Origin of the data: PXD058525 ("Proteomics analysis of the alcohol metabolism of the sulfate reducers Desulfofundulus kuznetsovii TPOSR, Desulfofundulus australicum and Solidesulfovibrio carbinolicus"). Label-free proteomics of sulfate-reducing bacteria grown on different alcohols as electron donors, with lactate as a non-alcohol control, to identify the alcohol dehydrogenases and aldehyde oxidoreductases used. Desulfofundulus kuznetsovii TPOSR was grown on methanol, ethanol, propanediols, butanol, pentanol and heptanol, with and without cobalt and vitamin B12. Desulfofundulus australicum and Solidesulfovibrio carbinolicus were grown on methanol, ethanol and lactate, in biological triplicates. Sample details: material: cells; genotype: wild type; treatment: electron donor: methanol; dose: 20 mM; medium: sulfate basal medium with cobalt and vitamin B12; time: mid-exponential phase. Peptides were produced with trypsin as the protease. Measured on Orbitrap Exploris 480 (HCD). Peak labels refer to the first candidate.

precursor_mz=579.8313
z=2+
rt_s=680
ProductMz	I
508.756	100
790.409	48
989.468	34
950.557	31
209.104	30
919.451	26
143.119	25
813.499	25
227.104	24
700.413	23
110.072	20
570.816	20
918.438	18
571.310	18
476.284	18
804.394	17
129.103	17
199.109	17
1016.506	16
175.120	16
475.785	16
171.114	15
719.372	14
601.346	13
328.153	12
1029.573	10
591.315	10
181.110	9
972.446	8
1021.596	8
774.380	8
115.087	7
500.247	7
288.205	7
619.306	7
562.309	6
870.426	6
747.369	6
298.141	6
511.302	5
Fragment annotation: 110.07 is imm H, 175.12 is y1, 181.11 is a2, 209.10 is b2, 328.15 is b3-H2O, 475.79 is y8 2+, 476.28 is y8 2+ M+1, 511.30 is y9 2+, 601.35 is y5, 700.41 is y6, 813.50 is y7, 950.56 is y8, 1021.60 is y9
Top candidate: HAHLVANIQR
Probability correct: 99%
Elemental formula: C50H83N19O13; Monoisotopic mass: 1157.6418 Da; Intensity explained: 31%; Cleavages seen: 6 of 9; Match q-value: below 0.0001; Protein match: Bifunctional cobalt-precorrin-7 (C(5))-methyltransferase/cobalt-precorrin-6B (C(15))-methyltransferase (C3Y92_15110, A0A4P6HN48); Precursor neutral mass: 1157.648 Da